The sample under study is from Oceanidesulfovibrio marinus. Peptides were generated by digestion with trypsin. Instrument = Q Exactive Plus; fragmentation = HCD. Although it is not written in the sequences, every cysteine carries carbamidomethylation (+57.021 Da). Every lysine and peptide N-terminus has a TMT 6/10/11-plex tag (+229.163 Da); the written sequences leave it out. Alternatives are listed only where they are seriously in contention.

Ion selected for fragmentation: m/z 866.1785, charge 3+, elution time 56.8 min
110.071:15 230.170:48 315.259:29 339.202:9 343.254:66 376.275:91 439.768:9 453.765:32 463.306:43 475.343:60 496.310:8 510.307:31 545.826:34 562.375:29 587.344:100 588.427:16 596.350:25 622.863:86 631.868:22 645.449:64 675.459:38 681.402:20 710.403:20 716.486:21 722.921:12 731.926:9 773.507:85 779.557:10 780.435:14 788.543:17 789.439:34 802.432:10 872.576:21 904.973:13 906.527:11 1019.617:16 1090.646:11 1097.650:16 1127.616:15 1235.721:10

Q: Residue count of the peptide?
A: 21 residues in total.

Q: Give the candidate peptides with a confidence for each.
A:
#1 IHETPVIATAVTDFVGAGLVK | 0.99

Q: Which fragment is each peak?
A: y(1) = 376.275, y(2) = 475.343, y(3) = 588.427, y(4) = 645.449, y(5) = 716.486, y(6) = 773.507, y(7) = 872.576, y(10) = 1235.721, b(1) = 343.254, b(4) = 710.403, b(6) = 906.527, b(6)++ = 453.765, b(7)++ = 510.307, b(8) = 1090.646, b(8)++ = 545.826, b(9)++ = 596.350, b(10)++ = 631.868, b(11)++ = 681.402, b(12)++ = 731.926, b(13)++ = 789.439, b(9)-H2O++ = 587.344, b(10)-H2O++ = 622.863, b(12)-H2O++ = 722.921, b(13)-H2O++ = 780.435, a(1) = 315.259, imm(H) = 110.071, tag ion = 230.170